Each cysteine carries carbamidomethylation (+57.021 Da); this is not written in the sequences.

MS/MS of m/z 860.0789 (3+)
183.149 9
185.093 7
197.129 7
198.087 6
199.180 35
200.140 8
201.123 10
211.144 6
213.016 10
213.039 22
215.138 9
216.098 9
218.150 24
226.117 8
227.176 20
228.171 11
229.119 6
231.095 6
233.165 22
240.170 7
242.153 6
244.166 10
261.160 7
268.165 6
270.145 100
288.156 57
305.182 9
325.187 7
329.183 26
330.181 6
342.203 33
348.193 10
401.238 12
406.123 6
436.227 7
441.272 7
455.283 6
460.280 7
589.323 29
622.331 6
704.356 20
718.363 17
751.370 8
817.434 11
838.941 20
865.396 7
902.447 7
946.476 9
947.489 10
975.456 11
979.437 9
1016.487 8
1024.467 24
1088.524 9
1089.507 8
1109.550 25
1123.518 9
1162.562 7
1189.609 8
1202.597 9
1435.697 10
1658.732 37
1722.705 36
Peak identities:
218.150	y2 +AK
460.280	y4 +LE
589.323	y5 +E
718.363	y6 +E
865.396	y7 +M(+15.99)
979.437	y8 +N
1722.705	y14
975.456	y16^2 +VK
1089.507	y18^2 +LD
1202.597	y20^2 +II
288.156	b3 +SSI
401.238	b4 +I
200.140	y2-H2O
201.123	y2-NH3
329.183	y3-H2O
1016.487	y9-CH4SO
270.145	b3-H2O
342.203	internal ILD
441.272	internal ILDV
455.283	internal IILD
Sequence: SSIILDVKPWDDETNM(+15.99)EELEAK
ID confidence: 99%
PTMs: oxidation on M16
Elemental formula: C111H176N26O42S
Error: -0.3 ppm
Share of listed intensity explained: 46%
Bond coverage: 11 of 21
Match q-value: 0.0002
Observed mass: 2577.215 Da
Stretches of unproven order: L5-D6, V7-K8, P9-T14, L19-E20, A21-K22

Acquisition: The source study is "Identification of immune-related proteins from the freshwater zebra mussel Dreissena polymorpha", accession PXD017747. The origin of the sample is Dreissena polymorpha. Digestion protease: trypsin. The spectra were recorded on Q Exactive HF.